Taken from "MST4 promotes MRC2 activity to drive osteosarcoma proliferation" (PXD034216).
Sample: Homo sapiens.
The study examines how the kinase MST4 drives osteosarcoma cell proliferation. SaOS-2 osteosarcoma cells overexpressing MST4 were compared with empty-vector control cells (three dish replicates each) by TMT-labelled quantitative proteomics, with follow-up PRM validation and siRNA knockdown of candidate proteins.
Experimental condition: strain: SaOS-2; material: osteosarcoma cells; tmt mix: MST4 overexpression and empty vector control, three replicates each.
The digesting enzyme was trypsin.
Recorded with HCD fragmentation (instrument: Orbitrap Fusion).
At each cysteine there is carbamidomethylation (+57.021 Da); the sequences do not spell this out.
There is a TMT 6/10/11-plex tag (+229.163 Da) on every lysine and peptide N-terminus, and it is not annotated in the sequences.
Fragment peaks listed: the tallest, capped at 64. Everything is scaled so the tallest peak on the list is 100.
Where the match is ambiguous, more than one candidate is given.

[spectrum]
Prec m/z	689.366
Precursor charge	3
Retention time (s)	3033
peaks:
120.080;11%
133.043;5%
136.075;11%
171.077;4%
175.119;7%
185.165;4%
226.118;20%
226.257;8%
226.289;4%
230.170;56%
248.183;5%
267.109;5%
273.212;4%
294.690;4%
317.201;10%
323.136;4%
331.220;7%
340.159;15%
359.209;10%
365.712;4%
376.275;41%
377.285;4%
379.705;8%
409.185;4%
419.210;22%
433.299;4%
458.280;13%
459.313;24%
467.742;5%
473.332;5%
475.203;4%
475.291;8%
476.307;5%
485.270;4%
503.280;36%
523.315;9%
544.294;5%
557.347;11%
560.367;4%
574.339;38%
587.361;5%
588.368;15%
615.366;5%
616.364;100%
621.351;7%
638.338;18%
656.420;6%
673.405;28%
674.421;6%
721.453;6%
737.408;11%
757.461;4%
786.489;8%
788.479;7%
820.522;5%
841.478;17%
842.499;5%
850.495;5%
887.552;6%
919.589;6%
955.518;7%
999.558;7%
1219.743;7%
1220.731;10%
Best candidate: SWLPQNCTLVDM(ox)K
Estimated confidence: 99%
PTMs: oxidation on M12; Calculated monoisotopic mass: 2065.0742 Da; Bond coverage: 10 of 12; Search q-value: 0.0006; Organism: Homo sapiens; Precursor neutral mass: 2065.076 Da
What each peak is:
133.043  imm. C(cam)
230.170  intact tag
317.201  b1
340.159  PQN internal
376.275  y1
459.313  y2-CH4SO
475.291  a2
485.270  b2-H2O
503.280  b2
523.315  y2
574.339  y3-CH4SO
588.368  a3
616.364  b3
638.338  y3
673.405  y4-CH4SO
737.408  y4
786.489  y5-CH4SO
841.478  b5
850.495  y5
955.518  b6